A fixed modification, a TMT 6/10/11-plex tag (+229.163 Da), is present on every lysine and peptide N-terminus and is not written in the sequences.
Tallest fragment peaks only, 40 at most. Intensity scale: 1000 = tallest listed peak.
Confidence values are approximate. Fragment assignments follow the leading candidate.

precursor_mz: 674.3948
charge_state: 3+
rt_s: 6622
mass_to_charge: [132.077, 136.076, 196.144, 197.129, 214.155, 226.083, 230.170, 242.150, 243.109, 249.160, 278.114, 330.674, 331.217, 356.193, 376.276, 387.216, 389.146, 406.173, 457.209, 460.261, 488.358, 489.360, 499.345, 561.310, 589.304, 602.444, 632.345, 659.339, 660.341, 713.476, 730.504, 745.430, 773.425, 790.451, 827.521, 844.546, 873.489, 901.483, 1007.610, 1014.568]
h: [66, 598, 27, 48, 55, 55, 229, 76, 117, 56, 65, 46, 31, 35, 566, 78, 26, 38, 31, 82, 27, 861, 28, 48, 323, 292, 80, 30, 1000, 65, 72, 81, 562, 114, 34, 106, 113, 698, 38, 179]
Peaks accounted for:
m/z 376.276: y1 +K
m/z 489.360: y2 +I
m/z 602.444: y3 +I
m/z 730.504: y4 +Q
m/z 844.546: y5 +N
m/z 1007.610: y6 +Y
m/z 331.217: b1 +T
m/z 460.261: b2 +E
m/z 589.304: b3 +E
m/z 660.341: b4 +A
m/z 773.425: b5 +L
m/z 901.483: b6 +Q
m/z 1014.568: b7 +L
m/z 713.476: y4-NH3
m/z 827.521: y5-NH3
m/z 561.310: a3
m/z 632.345: a4
m/z 745.430: a5
m/z 873.489: a6
m/z 214.155: internal-LQ-CO
m/z 242.150: internal-LQ
m/z 243.109: internal-NQ
m/z 278.114: internal-YN
m/z 356.193: internal-NQI
m/z 406.173: internal-YNQ
m/z 136.076: imm Y
m/z 230.170: cleaved tag
Proposed peptide: TEEALQLYNQIIK, confident, 99%
PTMs: only the fixed ones | Chemical formula: C86[13C]8H155N19[15N]2O27 | Calculated monoisotopic mass: 2020.1610 Da | Bonds covered: 12 of 12 | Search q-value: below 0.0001 | Source protein: Signal recognition particle subunit SRP72 (SRP72, O76094) | Location: 242-254 | Species: Homo sapiens | Measured neutral mass: 2020.163 Da | Residues the ladder does not order: none

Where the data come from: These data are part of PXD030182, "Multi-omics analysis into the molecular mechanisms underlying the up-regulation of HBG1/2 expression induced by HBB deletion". The biological source of the sample is Homo sapiens. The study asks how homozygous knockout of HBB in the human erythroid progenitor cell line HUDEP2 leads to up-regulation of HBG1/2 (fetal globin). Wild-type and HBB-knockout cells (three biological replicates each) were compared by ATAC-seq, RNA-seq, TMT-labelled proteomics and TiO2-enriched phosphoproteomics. The protease here was trypsin. Tandem mass spectra were obtained on LTQ Orbitrap by means of HCD fragmentation.